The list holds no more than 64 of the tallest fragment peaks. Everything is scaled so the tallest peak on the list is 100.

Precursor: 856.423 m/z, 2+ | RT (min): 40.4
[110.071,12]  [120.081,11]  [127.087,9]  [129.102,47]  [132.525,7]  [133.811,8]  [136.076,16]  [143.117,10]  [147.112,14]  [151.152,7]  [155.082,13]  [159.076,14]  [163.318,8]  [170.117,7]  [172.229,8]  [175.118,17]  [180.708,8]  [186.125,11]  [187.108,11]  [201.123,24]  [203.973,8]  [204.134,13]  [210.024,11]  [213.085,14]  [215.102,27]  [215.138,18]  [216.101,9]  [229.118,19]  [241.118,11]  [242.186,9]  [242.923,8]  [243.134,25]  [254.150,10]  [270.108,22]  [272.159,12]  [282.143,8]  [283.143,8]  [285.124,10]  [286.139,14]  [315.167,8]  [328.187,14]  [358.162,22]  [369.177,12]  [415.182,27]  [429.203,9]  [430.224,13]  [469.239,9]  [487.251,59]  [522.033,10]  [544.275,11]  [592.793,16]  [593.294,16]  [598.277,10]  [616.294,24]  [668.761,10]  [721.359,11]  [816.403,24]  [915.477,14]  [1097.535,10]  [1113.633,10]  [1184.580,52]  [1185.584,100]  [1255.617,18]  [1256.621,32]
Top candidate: VDIEAPD[+57.0215]VSIEGPEGK
Estimated probability: 75%
Identified fragments: 129.102 [y1-H2O], 147.112 [y1], 186.125 [y2-H2O], 187.108 [a2], 204.134 [y2], 215.102 [b2], 315.167 [y3-H2O], 328.187 [b3], 358.162 [DIE internal], 369.177 [PD[+57.0215]V internal], 430.224 [y4], 469.239 [y5-H2O], 487.251 [y5], 592.793 [y11++], 593.294 [y11++ M+1], 598.277 [y6-H2O], 616.294 [y6], 816.403 [y8], 915.477 [y9], 1184.580 [y11], 1255.617 [y12]

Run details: The sample was sourced from Mus musculus. The sample: material: keratinocytes; genotype: Cre-inducible TurboID-MAP3K1 transgenic. Peptides were generated by digestion with trypsin. Instrument: Orbitrap Eclipse, HCD.